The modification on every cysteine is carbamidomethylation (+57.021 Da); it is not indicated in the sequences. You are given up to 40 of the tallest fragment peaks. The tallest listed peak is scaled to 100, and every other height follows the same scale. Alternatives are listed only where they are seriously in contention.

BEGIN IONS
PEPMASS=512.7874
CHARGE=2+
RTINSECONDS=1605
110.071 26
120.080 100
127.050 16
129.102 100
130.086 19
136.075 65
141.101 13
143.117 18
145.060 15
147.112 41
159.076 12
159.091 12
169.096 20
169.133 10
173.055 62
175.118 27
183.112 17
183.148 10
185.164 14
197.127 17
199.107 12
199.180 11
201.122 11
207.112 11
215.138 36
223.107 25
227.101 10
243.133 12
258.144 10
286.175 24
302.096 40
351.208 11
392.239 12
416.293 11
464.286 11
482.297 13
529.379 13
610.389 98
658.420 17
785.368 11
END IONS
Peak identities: y1+ +K 147.112; y6+ 610.389; b2+ +GD 173.055; b3+ +E 302.096; y1-H2O+ 129.102; y1-NH3+ 130.086; a2+ 145.060; int. PPGVL 464.286
Potential peptides:
* GDELPPGVLK (low, 50%)
* GDELPPGVIK (low, 50%)

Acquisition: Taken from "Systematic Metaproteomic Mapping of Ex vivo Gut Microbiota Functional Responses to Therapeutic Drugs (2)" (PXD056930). Cleavage enzyme: trypsin. Acquisition: HCD on Orbitrap Exploris 480.